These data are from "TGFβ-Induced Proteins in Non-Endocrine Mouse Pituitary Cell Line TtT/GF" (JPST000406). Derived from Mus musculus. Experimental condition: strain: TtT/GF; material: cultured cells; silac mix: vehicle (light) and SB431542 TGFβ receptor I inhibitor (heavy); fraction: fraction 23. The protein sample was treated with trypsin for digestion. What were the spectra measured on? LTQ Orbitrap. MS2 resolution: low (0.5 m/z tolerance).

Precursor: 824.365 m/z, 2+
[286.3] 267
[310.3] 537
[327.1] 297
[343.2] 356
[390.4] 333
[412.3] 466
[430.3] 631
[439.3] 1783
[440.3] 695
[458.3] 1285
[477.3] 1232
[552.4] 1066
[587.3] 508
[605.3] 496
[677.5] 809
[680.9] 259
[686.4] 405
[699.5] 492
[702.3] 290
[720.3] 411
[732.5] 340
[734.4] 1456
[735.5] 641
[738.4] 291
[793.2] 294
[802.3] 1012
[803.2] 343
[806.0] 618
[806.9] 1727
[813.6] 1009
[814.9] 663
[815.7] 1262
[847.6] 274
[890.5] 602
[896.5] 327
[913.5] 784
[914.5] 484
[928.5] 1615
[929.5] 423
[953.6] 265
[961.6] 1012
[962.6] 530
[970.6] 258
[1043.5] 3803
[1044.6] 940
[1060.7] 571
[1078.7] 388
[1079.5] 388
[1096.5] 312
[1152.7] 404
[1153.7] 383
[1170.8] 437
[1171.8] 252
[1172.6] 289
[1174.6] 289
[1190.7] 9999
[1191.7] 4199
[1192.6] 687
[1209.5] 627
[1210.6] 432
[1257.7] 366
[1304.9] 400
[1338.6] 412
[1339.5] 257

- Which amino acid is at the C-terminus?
  That is arginine (R).

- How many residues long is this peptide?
  Peptide length = 14 residues.

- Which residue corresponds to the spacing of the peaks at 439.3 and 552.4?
  Observed difference: 113.1. Matching residue: leucine or isoleucine (L/I). Residue mass: 113.1.

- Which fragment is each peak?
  [(310.3, "y2 +ER(+6)"), (439.3, "y3 +E"), (552.4, "y4 +I"), (699.5, "y5 +F"), (813.6, "y6 +N"), (928.5, "y7 +D"), (1043.5, "y8 +D"), (1190.7, "y9 +F"), (680.9, "y11^2+ +GI"), (738.4, "y12^2+ +D"), (458.3, "b5"), (605.3, "b6 +F"), (720.3, "b7 +D"), (1096.5, "b10 +DNF"), (1209.5, "b11 +I"), (1338.6, "b12 +E"), (1172.6, "y9-18"), (327.1, "b4-18"), (587.3, "b6-18"), (702.3, "b7-18"), (1079.5, "b10-17"), (430.3, "a5"), (815.7, "prec-18^2+"), (929.5, "y7 M+1"), (1044.6, "y8 M+1"), (1191.7, "y9 M+1"), (1210.6, "b11 M+1"), (1339.5, "b12 M+1")]

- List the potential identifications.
  GDDGIFDDNFIEER(+6)
Posterior probability: 0.99

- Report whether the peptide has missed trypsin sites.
  Missed cleavages: none.

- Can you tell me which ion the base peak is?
  m/z 1190.7 is y9: the last 9 residues (FDDNFIEER), charge 1+.